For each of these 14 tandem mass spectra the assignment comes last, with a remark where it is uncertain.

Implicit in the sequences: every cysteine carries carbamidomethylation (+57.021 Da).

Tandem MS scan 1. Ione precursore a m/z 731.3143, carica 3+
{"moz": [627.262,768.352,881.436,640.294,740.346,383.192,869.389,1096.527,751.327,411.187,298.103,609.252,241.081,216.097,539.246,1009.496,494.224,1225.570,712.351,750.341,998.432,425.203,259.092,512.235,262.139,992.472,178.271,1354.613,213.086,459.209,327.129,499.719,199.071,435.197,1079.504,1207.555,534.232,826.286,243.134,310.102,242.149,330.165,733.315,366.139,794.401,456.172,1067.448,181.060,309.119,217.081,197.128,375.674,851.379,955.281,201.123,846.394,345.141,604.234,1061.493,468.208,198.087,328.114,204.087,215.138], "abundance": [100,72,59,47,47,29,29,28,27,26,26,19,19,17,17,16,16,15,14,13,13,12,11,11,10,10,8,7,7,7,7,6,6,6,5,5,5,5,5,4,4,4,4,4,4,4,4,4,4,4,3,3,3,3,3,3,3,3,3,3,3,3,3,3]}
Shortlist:
#1 [Acetyl]-S[Phospho]EGITDIEESQIQTNYDK	98%
Precursor mass error: +0.2 ppm | Intensity explained: 80% | Backbone bonds with an ion: 10 of 17
Peak labels:
b6-H3PO4	627.262
y6	768.352
y7	881.436
y5	640.294
b7-H3PO4	740.346
b8-H3PO4	869.389
y9	1096.527
y6-NH3	751.327
b4-H3PO4	411.187
b3-H3PO4	298.103
b2-H3PO4	241.081
SQ internal	216.097
y4	539.246
y8	1009.496
y10	1225.570
y6-H2O	750.341
b9-H3PO4	998.432
y3	425.203
EE internal	259.092
b5-H3PO4	512.235
y2	262.139
y8-NH3	992.472
y11	1354.613
TDIE internal	459.209
ESQ-H2O internal	327.129
TD-H2O internal	199.071
y9-NH3	1079.504
y10-H2O	1207.555
IE internal	243.134
QI internal	242.149
ITD internal	330.165
TD internal	217.081
IT-H2O internal	197.128
y6-H2O^2	375.674
ESQ internal	345.141
SQ-H2O internal	198.087
IT internal	215.138

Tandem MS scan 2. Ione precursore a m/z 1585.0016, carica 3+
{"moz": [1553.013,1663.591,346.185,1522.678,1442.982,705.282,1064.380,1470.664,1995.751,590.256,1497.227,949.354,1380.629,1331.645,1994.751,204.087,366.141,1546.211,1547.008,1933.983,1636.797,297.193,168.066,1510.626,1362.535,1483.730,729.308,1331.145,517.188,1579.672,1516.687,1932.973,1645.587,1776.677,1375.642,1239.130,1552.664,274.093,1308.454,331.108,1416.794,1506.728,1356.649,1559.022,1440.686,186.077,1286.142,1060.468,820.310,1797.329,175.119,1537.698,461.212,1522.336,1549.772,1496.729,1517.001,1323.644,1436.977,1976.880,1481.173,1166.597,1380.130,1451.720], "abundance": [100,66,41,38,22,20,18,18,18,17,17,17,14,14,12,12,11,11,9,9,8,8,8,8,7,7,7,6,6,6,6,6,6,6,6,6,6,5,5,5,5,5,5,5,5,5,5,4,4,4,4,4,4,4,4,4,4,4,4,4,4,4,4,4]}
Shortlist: not identified

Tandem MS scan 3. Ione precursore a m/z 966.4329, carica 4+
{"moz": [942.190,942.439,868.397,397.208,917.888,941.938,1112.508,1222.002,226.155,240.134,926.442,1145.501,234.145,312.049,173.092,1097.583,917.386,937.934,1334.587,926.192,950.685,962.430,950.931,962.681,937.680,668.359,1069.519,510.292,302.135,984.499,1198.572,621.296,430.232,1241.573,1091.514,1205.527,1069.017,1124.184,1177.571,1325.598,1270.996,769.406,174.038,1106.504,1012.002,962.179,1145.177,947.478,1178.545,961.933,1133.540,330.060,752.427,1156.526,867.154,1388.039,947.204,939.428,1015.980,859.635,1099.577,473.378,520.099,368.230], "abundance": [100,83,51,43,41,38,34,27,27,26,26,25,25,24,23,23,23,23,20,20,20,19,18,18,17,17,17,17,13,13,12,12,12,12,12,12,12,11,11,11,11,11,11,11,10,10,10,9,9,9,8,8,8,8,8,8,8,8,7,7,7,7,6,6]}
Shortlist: no confident match

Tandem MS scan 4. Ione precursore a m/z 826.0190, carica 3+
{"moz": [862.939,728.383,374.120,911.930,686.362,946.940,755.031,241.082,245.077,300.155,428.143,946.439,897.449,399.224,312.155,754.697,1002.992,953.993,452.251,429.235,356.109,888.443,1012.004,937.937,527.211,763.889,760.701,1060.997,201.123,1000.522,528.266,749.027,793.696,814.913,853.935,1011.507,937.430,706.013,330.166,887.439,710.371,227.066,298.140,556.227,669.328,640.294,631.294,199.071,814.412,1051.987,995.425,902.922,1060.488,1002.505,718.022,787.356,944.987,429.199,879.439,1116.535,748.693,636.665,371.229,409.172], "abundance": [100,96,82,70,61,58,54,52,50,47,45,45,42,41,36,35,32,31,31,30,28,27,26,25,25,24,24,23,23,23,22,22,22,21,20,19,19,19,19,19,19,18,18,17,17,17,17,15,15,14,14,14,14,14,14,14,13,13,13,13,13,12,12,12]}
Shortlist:
#1 [Acetyl]-SEDLS[Phospho]PTSS[Phospho]RVDLSNPHGFTK	50%
#2 [Acetyl]-SEDLS[Phospho]PTS[Phospho]SRVDLSNPHGFTK	45%
Peak labels, taking the likeliest candidate:
y16-H3PO4^2	862.939
b3	374.120
y16^2	911.930
y6	686.362
y17-H3PO4^2 13C	946.940
b2-H2O	241.082
y17-H3PO4^2	946.439
y4	452.251
b3-H2O	356.109
y14-H3PO4^2	763.889
y19-H3PO4^2 13C	1060.997
y9	1000.522
y15-H3PO4^2 13C	814.913
y8	887.439
b5-H3PO4	556.227
y15-H3PO4^2	814.412
y17^2	995.425
y16-H2O^2	902.922
y19-H3PO4^2	1060.488

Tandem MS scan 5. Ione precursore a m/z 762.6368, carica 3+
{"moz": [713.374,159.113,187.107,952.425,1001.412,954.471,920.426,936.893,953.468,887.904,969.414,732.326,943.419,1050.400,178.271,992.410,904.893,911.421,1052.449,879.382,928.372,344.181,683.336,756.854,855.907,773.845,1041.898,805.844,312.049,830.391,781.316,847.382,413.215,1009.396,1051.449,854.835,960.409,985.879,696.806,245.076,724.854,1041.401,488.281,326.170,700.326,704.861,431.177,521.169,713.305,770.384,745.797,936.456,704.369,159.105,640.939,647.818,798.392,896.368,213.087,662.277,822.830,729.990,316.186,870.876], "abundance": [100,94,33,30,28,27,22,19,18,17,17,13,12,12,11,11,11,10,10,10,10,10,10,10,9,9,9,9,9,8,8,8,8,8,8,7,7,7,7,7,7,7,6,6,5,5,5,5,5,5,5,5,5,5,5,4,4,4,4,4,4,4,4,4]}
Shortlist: no reliable match

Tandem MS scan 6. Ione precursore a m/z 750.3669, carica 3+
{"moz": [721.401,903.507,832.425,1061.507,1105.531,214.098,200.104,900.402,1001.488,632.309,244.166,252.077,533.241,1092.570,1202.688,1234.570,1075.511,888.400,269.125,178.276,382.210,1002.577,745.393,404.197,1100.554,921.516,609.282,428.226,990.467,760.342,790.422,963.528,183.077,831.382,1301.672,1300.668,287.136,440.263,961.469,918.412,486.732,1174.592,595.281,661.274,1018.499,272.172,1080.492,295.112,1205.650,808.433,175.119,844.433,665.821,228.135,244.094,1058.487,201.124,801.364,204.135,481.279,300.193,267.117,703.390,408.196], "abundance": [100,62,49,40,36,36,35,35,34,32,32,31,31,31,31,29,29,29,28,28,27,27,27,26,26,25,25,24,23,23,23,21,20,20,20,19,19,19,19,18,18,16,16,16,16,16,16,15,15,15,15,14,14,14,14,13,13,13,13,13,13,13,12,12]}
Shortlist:
#1 VAAS[Phospho]PKSPTAALNESLVECPK	65%
#2 VAASPKS[Phospho]PTAALNESLVECPK	30%
Peak labels, taking the likeliest candidate:
y7	832.425
b11	1061.507
y5	632.309
y2	244.166
y4	533.241
y9	1075.511
y6	745.393
y3	404.197
b10	990.467
b11-H3PO4	963.528
y8	961.469
b10-H2O^2	486.732
b12	1174.592
y9-NH3	1058.487
b8-NH3	801.364
SLV internal	300.193

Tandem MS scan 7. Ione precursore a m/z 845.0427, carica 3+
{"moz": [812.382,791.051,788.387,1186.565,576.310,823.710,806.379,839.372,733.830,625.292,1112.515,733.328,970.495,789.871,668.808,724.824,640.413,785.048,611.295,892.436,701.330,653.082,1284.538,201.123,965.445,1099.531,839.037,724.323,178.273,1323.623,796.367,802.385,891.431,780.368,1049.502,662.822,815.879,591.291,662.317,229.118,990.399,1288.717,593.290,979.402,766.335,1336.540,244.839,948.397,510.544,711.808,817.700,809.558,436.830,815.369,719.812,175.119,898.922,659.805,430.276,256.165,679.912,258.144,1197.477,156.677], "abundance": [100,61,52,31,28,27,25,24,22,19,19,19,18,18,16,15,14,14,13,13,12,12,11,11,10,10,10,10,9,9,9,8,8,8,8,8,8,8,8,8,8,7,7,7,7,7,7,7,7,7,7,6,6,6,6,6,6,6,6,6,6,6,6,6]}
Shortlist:
#1 RISSM[Oxidation]PGGYFHSEIS[Phospho]PDSTVNR	99%
Precursor mass error: -1.6 ppm | Intensity explained: 60% | Backbone bonds with an ion: 11 of 21
Peak labels:
p-H3PO4^3	812.382
y7	788.387
y11-H3PO4	1186.565
y5	576.310
p-CH4SO^3	823.710
p-NH3^3	839.372
b13^2 13C	733.830
b11^2	625.292
b10	1112.515
b13^2	733.328
y9-H3PO4	970.495
b14^2	789.871
b12^2	668.808
b13-NH3^2	724.824
y11	1284.538
IS internal	201.123
b9	965.445
y10-H3PO4	1099.531
p-H2O^3	839.037
b13-H2O^2	724.323
y12-H3PO4	1323.623
b8	802.385
y12-H3PO4^2 13C	662.822
b5	591.291
y12-H3PO4^2	662.317
b17^2	979.402
y1	175.119
b12-H2O^2	659.805

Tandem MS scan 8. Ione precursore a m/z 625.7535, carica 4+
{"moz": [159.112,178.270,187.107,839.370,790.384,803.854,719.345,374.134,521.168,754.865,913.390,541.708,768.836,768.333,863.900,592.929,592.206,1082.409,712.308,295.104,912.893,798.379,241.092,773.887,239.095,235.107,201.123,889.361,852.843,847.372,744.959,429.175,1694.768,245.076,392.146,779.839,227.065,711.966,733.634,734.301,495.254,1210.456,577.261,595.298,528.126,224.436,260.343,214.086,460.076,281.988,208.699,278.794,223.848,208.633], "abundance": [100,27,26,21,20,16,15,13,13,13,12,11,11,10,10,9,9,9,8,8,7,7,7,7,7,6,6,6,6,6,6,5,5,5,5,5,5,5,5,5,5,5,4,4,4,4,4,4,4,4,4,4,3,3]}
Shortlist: not identified

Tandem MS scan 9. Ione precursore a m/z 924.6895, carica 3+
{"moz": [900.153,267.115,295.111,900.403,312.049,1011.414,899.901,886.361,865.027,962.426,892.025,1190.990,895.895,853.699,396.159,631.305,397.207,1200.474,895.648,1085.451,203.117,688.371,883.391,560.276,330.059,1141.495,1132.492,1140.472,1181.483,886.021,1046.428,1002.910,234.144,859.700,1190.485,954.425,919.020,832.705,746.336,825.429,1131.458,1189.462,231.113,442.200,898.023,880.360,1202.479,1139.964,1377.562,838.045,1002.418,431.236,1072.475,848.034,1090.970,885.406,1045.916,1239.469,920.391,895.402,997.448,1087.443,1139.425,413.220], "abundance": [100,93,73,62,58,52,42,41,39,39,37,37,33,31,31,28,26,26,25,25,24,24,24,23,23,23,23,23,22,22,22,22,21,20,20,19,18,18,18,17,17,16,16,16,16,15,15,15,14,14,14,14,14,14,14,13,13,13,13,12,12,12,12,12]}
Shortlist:
#1 M[Oxidation]FTSTS[Phospho]PRNSS[Phospho]SLDSDHDAYYSK	35%
#2 M[Oxidation]FTSTS[Phospho]PRNS[Phospho]SSLDSDHDAYYSK	30%
#3 M[Oxidation]FTSTS[Phospho]PRNSSS[Phospho]LDSDHDAYYSK	30%
Peak labels, taking the likeliest candidate:
a2	267.115
b2	295.111
y17^2	1011.414
y17-H3PO4^2	962.426
p-H3PO4^3	892.025
y21-H3PO4^2 13C	1190.990
b3	396.159
y5	631.305
y3	397.207
y10	1200.474
y9	1085.451
y7	883.391
y4	560.276
y20-H3PO4^2 13C	1140.472
y18-H3PO4^2 13C	1046.428
y17-NH3^2	1002.910
y2	234.144
y21-H3PO4^2	1190.485
p-NH3^3	919.020
y6	746.336
b2-CH4SO	231.113
y7^2	442.200
y20-H3PO4^2	1139.964
y17-H2O^2	1002.418
y18-H3PO4^2	1045.916
y21^2	1239.469
b20-H3PO4^2	1139.425

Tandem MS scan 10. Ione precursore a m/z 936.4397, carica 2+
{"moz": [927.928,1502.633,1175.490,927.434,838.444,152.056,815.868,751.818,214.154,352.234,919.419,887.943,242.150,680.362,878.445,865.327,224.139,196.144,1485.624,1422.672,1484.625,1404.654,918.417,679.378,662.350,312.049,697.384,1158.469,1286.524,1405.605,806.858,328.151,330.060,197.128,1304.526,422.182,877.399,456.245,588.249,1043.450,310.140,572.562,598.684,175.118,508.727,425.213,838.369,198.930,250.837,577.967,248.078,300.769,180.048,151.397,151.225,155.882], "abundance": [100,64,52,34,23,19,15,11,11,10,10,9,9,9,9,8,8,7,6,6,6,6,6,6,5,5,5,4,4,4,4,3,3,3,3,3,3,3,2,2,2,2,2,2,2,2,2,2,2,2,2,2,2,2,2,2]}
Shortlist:
#1 QLKPTEPNVSY[Phospho]ICSR	98%
Precursor mass error: -0.0 ppm | Intensity explained: 72% | Backbone bonds with an ion: 7 of 14
Peak labels:
p-NH3^2	927.928
y12	1502.633
y9	1175.490
p-H2O^2	927.434
y13^2	815.868
y12^2	751.818
a2	214.154
b3-H2O	352.234
b2	242.150
b6-NH3	680.362
y6	865.327
b2-H2O	224.139
y12-H2O 13C	1485.624
y12-H2O	1484.625
b6-H2O	679.378
b6	697.384
y9-NH3	1158.469
y10-H2O	1286.524
y13-H2O^2	806.858
PTE internal	328.151
y10	1304.526
y3	422.182
KPTE internal	456.245
y9^2	588.249
PTE-H2O internal	310.140
y1	175.118

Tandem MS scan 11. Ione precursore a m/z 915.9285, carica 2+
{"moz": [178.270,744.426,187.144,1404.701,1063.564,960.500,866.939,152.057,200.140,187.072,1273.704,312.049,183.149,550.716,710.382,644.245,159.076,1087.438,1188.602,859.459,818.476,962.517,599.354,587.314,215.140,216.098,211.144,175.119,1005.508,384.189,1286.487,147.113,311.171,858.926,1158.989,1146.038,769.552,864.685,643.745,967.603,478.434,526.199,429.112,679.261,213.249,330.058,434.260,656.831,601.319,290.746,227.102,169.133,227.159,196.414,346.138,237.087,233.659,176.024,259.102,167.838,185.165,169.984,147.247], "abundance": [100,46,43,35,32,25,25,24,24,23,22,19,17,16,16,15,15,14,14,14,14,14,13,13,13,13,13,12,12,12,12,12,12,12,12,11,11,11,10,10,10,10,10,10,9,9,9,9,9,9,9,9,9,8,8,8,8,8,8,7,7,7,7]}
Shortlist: unknown

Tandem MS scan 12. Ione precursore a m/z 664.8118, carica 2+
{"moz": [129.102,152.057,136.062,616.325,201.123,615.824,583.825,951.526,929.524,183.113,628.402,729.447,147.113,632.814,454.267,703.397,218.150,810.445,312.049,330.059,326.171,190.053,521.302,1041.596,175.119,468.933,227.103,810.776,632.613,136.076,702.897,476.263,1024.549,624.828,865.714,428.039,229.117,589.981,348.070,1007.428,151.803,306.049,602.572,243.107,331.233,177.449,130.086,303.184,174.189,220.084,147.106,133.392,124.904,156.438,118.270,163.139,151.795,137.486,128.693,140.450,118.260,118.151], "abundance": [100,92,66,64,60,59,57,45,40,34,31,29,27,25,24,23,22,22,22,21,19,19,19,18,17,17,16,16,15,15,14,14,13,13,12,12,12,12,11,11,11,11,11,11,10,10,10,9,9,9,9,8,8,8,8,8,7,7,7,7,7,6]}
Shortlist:
#1 [Acetyl]-M[Oxidation]DSKT[Phospho]PVTLAK	50%
#2 [Acetyl]-M[Oxidation]DS[Phospho]KTPVTLAK	50%
Peak labels, taking the likeliest candidate:
y1-H2O	129.102
p-H3PO4^2 13C	616.325
y2-NH3	201.123
p-H3PO4^2	615.824
y6	628.402
y1	147.113
p-CH4SO^2	632.814
y2	218.150
b1	190.053
y10-H3PO4^2	521.302
y10-H3PO4	1041.596
y9	1024.549
y3	331.233
y1-NH3	130.086

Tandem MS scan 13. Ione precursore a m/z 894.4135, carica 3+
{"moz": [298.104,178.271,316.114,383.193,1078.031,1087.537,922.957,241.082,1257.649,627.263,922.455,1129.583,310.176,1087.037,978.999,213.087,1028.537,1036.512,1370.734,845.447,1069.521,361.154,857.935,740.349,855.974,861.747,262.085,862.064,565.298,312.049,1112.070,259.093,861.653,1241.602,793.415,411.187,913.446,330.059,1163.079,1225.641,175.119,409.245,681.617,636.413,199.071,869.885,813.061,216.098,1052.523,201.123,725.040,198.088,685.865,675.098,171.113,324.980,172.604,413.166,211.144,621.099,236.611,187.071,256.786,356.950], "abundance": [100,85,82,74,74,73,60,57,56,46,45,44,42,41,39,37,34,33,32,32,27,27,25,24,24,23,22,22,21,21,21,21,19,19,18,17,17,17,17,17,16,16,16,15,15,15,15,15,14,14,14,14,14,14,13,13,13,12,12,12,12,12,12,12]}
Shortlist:
#1 [Acetyl]-S[Phospho]EGITDIEESQIQTNYDKVVYK	70%
#2 [Acetyl]-SEGIT[Phospho]DIEESQIQTNYDKVVYK	30%
Peak labels, taking the likeliest candidate:
b3-H3PO4	298.104
y18-H2O^2	1078.031
y18^2 13C	1087.537
y15^2 13C	922.957
b2-H3PO4	241.082
y10	1257.649
b6-H3PO4	627.263
y15^2	922.455
y9	1129.583
y2	310.176
y18^2	1087.037
y16^2	978.999
y8	1028.537
y17^2	1036.512
y11	1370.734
y14^2	857.935
b7-H3PO4	740.349
p-H3PO4^3	861.747
y9^2	565.298
EE internal	259.093
y13^2	793.415
b4-H3PO4	411.187
y15-H2O^2	913.446
y20-H2O^2	1163.079
y3	409.245
y5	636.413
SQ internal	216.098
SQ-H2O internal	198.088
y11^2	685.865
GI internal	171.113
EG internal	187.071

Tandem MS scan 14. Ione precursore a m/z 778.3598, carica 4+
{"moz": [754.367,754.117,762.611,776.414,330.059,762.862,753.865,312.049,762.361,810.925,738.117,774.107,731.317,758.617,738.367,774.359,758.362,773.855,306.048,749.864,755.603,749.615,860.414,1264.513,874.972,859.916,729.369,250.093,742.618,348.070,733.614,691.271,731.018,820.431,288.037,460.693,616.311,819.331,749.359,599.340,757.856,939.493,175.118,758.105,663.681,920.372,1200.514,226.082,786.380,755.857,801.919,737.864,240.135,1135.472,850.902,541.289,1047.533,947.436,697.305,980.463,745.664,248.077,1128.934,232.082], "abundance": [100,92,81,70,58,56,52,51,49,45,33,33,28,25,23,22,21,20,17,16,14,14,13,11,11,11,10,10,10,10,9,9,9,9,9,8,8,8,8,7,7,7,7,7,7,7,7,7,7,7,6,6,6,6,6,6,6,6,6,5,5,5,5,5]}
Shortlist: not identified

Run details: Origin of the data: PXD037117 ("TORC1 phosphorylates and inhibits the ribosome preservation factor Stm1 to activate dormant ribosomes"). Organisms in this study: Saccharomyces cerevisiae and Homo sapiens. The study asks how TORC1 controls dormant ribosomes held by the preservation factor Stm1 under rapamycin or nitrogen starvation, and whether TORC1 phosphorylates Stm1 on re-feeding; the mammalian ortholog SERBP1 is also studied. The peptides were measured on Orbitrap Fusion Lumos.